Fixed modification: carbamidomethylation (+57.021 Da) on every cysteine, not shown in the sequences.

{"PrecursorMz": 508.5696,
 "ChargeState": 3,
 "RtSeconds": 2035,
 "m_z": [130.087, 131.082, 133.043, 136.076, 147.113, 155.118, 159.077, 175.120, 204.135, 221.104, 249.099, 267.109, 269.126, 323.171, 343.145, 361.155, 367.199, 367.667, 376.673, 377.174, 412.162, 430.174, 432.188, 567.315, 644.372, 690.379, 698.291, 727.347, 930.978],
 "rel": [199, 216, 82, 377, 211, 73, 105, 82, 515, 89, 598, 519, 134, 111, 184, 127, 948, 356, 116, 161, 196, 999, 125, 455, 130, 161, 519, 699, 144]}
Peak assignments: y1 +K at 147.113 | y2 +G at 204.135 | y3 +Y at 367.199 | y5 +TV at 567.315 | y6 +C at 727.347 | b2 +EH at 267.109 | b3 +Y at 430.174 | b6 +PNG at 698.291 | y1-NH3 at 130.087 | b2-H2O at 249.099 | b3-H2O at 412.162 | internal-PNG at 269.126 | internal-VCT-H2O at 343.145 | internal-VCT at 361.155 | internal-YPNG at 432.188 | imm(C(cam)) at 133.043 | imm(Y) at 136.076
Top hit: EHYPNGVCTVYGK 99%
Formula: C67H98N18O21S
Share of listed intensity explained: 80%
Cleavages seen: 8 of 12
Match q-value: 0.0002
Protein match: F-actin-capping protein subunit alpha-2 (Capza2, P47754)
Location: 134-146
Organism: Mus musculus
Residues the ladder does not order: E1-H2, P4-G6, T9-V10

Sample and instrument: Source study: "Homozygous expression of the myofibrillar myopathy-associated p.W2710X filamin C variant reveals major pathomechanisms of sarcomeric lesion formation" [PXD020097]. organism=Mus musculus. Sample details: material: soleus muscle fiber sarcoplasm, laser-microdissected; extract: tryptic digest. The digestion used trypsin. Measured on Q Exactive.